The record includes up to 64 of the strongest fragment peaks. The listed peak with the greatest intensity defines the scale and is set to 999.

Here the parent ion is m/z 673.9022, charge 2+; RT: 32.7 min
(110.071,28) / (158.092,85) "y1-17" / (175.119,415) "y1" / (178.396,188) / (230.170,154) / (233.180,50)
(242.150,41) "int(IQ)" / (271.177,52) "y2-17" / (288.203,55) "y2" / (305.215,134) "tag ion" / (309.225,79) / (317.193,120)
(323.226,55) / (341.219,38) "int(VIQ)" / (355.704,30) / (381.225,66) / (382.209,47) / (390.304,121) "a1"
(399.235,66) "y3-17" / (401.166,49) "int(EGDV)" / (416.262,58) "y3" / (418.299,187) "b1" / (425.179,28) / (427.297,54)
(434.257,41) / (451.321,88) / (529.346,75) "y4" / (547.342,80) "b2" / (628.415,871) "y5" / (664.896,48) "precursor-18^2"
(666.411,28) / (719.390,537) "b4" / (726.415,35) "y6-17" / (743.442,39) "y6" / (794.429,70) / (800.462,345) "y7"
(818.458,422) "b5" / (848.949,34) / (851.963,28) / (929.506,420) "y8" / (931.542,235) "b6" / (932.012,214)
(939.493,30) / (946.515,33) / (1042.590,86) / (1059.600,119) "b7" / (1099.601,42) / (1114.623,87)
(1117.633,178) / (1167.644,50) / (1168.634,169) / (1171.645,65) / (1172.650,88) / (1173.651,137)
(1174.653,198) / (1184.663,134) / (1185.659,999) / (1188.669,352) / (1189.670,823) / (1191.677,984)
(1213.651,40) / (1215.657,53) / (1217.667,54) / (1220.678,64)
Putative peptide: [TMTpro]-IEGDVIQLR
Confidence: near certain, 99%
Formula: C53[13C]7H104N14[15N]2O18
Error: +0.6 ppm
Cleavages seen: 8 of 8
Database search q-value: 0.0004
Source protein: Large ribosomal subunit protein mL49 (IMG2, P25642)
Location: 96-104
Measured neutral mass: 1345.790 Da
Stretches of unproven order: none

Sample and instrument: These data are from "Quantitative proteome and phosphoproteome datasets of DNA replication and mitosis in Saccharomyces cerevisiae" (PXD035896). Derived from Saccharomyces cerevisiae. Sample conditions: strain: W303; material: cells; genotype: wild type; medium: YEPD (yeast extract, peptone, glucose); method: TMT isobaric labelling. Digestion of the proteins employed trypsin. MS/MS fragmentation: HCD.